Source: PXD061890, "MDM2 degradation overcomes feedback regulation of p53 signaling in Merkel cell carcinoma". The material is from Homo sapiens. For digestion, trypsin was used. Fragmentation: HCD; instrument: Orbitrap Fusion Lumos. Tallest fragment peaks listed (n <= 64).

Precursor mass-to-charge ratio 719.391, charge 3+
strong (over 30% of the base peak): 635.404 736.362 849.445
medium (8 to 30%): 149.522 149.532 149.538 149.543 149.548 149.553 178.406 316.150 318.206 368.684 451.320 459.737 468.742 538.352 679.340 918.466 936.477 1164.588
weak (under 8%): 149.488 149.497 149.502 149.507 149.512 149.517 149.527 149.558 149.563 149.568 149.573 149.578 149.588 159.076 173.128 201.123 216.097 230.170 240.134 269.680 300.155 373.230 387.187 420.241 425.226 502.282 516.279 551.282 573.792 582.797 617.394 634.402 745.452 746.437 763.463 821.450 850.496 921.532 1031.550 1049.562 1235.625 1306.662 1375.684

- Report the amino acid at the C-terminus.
  The residue is lysine (K).

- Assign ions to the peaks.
  451.320 y1+ +K[TMTpro], 538.352 y2+ +S, 269.680 y2++, 635.404 y3+ +P, 318.206 y3++, 763.463 y4+ +Q, 850.496 y5+ +S, 921.532 y6+ +A, 420.241 b1+ +[TMTpro]-D, 551.282 b2+ +M, 679.340 b3+ +Q, 736.362 b4+ +G, 849.445 b5+ +L, 936.477 b6+ +S, 1049.562 b7+ +L, 1164.588 b8+ +D, 1235.625 b9+ +A, 1306.662 b10+ +A, 617.394 y3-H2O+, 745.452 y4-H2O+, 746.437 y4-NH3+, 373.230 y4-H2O++, 918.466 b6-H2O+, 1031.550 b7-H2O+, 1375.684 b11-H2O+, 821.450 a5+, 159.076 internal-AS, 173.128 internal-LS-CO, 201.123 internal-LS, 216.097 internal-SQ, 300.155 internal-LDA, 316.150 internal-SLD, 387.187 internal-SLDA

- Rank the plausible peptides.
  1. [TMTpro]-DMQGLSLDAASQPSK[TMTpro]	0.99